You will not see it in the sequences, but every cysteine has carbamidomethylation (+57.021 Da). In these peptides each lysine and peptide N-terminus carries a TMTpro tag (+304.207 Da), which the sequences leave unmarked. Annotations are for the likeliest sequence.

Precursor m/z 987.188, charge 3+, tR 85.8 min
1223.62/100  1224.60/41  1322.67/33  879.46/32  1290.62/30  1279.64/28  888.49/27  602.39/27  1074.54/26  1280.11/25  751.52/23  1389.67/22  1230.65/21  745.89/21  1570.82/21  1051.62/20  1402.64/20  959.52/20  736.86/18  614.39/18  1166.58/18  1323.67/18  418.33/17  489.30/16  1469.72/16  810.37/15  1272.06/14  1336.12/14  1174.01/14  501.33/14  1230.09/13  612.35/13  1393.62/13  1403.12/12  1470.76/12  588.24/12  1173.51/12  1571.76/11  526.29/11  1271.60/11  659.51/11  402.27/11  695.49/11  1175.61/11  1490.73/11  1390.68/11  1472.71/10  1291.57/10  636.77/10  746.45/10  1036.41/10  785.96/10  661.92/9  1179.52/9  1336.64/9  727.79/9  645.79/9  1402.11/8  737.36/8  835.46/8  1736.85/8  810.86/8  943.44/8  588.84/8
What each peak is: y3 = 402.27; y4 = 501.33; y5 = 614.39; y6 = 751.52; y8 = 879.46; y10 = 1051.62; y10++ = 526.29; y11 = 1166.58; y12 = 1223.62; y12++ = 612.35; y13 = 1322.67; y13++ = 661.92; y14 = 1469.72; y15 = 1570.82; y15++ = 785.96; y16++ = 835.46; y18++ = 943.44; y20++ = 1036.41; y24++ = 1179.52; y26++ = 1272.06; b1 = 418.33; b2 = 489.30; b3 = 602.39; b4 = 659.51; b7 = 888.49; b8 = 959.52; b9 = 1074.54; b10 = 1175.61; b11 = 1290.62; b12 = 1389.67; b13 = 1490.73; b13++ = 745.89; b15 = 1736.85; b22++ = 1174.01; b23++ = 1230.09; b24++ = 1279.64; b25++ = 1336.12; b13-H2O = 1472.71; b13-H2O++ = 736.86; b14-H2O++ = 810.37; y12 isotope = 1224.60; b11 isotope = 1291.57; y13 isotope = 1323.67; b12 isotope = 1390.68; y14 isotope = 1470.76; y15 isotope = 1571.76
Best match: IALGGGDADTDVTFVGDATGAHLVLNR (prob. 0.99)
Monoisotopic mass: 2958.5372 Da
Backbone bonds with an ion: 21 of 26
Protein match: phosphoserine phosphatase (KY5_1404c, A0A291Q491)
Location: 344-370
Organism: Streptomyces formicae
Precursor neutral mass: 2958.542 Da
Stretches of unproven order: G5-D7, A18-T19, G20-A21, N26-R27

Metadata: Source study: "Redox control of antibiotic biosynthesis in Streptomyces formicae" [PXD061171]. Sample origin: Streptomyces formicae. Biomass from SFM agar (5 days, cellophane) lysed in SDS, chloroform/methanol precipitation, trypsin digestion in SDC, TMT16plex labelling, pooled, high-pH reversed-phase fractionation, LC-MS/MS on Orbitrap Eclipse. The sample: material: whole-cell biomass; medium: SFM agar; time: 5 days growth. The proteins had been digested by trypsin. The instrument in this experiment was Orbitrap Eclipse; ions were fragmented by CID. Fragments were measured at unit resolution, so match them within 0.5 m/z.